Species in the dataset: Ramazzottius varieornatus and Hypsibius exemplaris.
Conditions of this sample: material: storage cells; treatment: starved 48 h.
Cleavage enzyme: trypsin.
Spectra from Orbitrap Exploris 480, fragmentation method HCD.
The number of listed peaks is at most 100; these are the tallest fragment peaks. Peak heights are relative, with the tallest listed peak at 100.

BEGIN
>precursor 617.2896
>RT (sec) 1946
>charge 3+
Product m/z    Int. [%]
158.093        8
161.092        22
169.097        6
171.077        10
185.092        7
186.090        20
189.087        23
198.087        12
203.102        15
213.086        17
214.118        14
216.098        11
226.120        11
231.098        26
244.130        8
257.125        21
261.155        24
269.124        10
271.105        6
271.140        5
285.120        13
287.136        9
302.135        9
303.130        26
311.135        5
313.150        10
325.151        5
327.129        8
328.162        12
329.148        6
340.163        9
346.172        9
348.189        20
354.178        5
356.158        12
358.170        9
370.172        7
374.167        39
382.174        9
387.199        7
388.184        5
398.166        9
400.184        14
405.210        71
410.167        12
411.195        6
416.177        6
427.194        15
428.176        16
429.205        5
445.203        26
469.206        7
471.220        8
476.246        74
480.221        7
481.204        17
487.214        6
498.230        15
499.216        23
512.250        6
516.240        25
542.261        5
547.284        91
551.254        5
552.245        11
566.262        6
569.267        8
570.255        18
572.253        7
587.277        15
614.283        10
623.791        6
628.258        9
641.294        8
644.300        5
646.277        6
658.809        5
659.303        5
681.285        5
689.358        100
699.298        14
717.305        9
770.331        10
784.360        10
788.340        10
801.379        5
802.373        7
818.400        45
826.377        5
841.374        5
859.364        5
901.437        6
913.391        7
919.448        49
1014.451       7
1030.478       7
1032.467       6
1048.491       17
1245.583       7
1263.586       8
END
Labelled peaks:
261.155	y(2)
348.189	y(3)
405.210	y(4)
476.246	y(5)
547.284	y(6)
689.358	y(8)
818.400	y(9)
919.448	y(10)
1048.491	y(11)
1263.586	y(14)
189.087	b(2)
303.130	b(3)
374.167	b(4)
445.203	b(5)
516.240	b(6)
587.277	b(7)
644.300	b(8)
802.373	b(10)
1032.467	b(12)
244.130	y(2)-NH3
387.199	y(4)-H2O
388.184	y(4)-NH3
801.379	y(9)-NH3
901.437	y(10)-H2O
1030.478	y(11)-H2O
566.262	y(12)-H2O++
658.809	y(15)-H2O++
659.303	y(15)-NH3++
171.077	b(2)-H2O
285.120	b(3)-H2O
356.158	b(4)-H2O
427.194	b(5)-H2O
428.176	b(5)-NH3
498.230	b(6)-H2O
499.216	b(6)-NH3
569.267	b(7)-H2O
570.255	b(7)-NH3
784.360	b(10)-H2O
1014.451	b(12)-H2O
161.092	a(2)
346.172	a(4)
198.087	internal TN-H2O
203.102	internal TE-CO
213.086	internal TE-H2O
214.118	internal AAA
216.098	internal TN
231.098	internal TE
257.125	internal NAA
269.124	internal TNA-H2O
271.140	internal AAAG
287.136	internal TNA
302.135	internal TEA
328.162	internal NAAA
358.170	internal TNAA
Best match: STNAAAAGGTETEAAAAGSNK (99%)
Chemical formula: C72H120N24O33
Calculated mass: 1848.8450 Da
Matched intensity: 74%
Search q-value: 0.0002
Protein: Uncharacterized protein (RvY_01122-1, A0A1D1UMC8)
Precursor neutral mass: 1848.847 Da